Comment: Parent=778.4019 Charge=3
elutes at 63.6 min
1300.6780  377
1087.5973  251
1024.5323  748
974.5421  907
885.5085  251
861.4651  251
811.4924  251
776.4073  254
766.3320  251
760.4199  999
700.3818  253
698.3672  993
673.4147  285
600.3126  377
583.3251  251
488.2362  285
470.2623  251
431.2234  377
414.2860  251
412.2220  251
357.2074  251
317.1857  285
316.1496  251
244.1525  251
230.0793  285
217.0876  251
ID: SEVTFTTPAVYIYTSGTTGLPK 0.90
Formula: C107H165N23O35
Calculated monoisotopic mass: 2332.1838 Da
Intensity explained: 30%
Bond coverage: 6 of 21
Protein: Long-chain fatty acid transport protein 2 (Slc27a2, O35488)
Neutral mass: 2332.184 Da
Residues the ladder does not order: S1-V3, T4-A9, Y11-I12, S15-K22
Peak labels:
1300.6780  377 y12
1087.5973  251 ?
1024.5323  748 y10
974.5421  907 ?
885.5085  251 ?
861.4651  251 y9
811.4924  251 ?
776.4073  254 ?
766.3320  251 ?
760.4199  999 y8
700.3818  253 y13 2+
698.3672  993 ?
673.4147  285 ?
600.3126  377 ?
583.3251  251 ?
488.2362  285 ?
470.2623  251 ?
431.2234  377 ?
414.2860  251 ?
412.2220  251 ?
357.2074  251 ?
317.1857  285 ?
316.1496  251 b3
244.1525  251 ?
230.0793  285 ?
217.0876  251 ?

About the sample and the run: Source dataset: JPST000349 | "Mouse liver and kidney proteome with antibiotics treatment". The sample originates from Mus musculus. The study asks how dysbiosis (altered gut flora, for example after antibiotic treatment) changes protein levels in mouse liver and kidney, focusing on drug-metabolizing enzymes and transporters relevant to pharmacokinetics. Sample details: material: kidney. Proteolysis was carried out with trypsin. Data were collected on TripleTOF 5600.